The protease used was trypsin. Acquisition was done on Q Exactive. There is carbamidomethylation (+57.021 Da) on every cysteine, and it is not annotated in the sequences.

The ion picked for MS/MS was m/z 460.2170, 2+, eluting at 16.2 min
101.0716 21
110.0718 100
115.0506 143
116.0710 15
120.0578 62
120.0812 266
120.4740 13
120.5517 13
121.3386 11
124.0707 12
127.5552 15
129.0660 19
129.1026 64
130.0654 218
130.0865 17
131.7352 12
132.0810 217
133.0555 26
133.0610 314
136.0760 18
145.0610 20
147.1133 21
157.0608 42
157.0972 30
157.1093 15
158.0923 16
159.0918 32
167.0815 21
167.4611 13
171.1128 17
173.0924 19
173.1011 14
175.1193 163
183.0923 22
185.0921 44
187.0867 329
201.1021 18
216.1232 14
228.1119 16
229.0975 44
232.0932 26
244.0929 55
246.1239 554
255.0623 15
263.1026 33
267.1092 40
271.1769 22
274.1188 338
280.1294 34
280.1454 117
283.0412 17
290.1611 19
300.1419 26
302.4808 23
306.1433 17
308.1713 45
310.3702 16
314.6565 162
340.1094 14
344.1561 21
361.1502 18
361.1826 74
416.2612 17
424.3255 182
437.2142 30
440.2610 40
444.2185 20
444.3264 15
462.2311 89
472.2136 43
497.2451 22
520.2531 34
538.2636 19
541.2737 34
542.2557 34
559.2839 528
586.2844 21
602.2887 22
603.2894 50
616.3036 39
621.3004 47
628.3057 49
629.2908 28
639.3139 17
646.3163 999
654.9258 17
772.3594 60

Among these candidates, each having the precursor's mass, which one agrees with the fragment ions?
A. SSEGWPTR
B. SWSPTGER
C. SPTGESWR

B, which is SWSPTGER.

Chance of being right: 0.99
Ion assignments:
175.1193: y1
361.1826: y3
462.2311: y4
559.2839: y5
280.1454: y5^2+
646.3163: y6
274.1188: b2
361.1502: b3
157.1093: y1-H2O
158.0923: y1-NH3
344.1561: y3-NH3
444.2185: y4-H2O
541.2737: y5-H2O
542.2557: y5-NH3
628.3057: y6-H2O
629.2908: y6-NH3
314.6565: y6-H2O^2+
246.1239: a2
157.0972: int. SP-CO
167.0815: int. SP-H2O
185.0921: int. SP
159.0918: Imm-W